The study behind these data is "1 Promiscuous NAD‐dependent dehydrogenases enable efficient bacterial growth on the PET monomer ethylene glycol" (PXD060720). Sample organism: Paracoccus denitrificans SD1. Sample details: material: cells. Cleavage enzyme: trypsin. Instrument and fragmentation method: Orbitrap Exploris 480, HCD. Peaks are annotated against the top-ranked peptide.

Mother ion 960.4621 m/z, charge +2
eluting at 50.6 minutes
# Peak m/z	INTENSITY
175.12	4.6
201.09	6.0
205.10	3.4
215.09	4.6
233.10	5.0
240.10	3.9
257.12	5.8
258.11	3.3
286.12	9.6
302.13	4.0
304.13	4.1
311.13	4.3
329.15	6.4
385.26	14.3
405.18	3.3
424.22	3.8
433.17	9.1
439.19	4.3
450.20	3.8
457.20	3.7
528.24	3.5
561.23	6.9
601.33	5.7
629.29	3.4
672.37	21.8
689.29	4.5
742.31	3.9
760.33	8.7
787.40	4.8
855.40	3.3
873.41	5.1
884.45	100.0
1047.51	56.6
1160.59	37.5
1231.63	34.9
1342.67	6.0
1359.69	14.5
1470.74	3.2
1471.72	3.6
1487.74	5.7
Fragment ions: 175.12: y1 | 385.26: y3 | 601.33: y5 | 672.37: y6 | 884.45: y8 | 1047.51: y9 | 1160.59: y10 | 1231.63: y11 | 1359.69: y12 | 1487.74: y13 | 233.10: b2 | 304.13: b3 | 433.17: b4 | 561.23: b5 | 689.29: b6 | 760.33: b7 | 873.41: b8 | 1342.67: y12-NH3 | 215.09: b2-H2O | 286.12: b3-H2O | 855.40: b8-H2O | 205.10: a2 | 405.18: a4 | 201.09: AE internal | 240.10: EQ-H2O internal | 257.12: QQ internal | 258.11: EQ internal | 302.13: TAE internal | 311.13: AEQ-H2O internal | 329.15: AEQ internal | 457.20: AEQQ internal
Proposed sequence: MTAEQQALYPDASEPLR - confident
Modified residues: none
Matched intensity: 92%
Bonds covered: 12 of 16
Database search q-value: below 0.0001
Protein: DUF4202 domain-containing protein (Pden_2333, A1B4I0)
Residues: 36-52
Precursor neutral mass: 1918.910 Da
Residues whose order the peaks leave open: M1-T2, P10-D11, S13-E14, P15-L16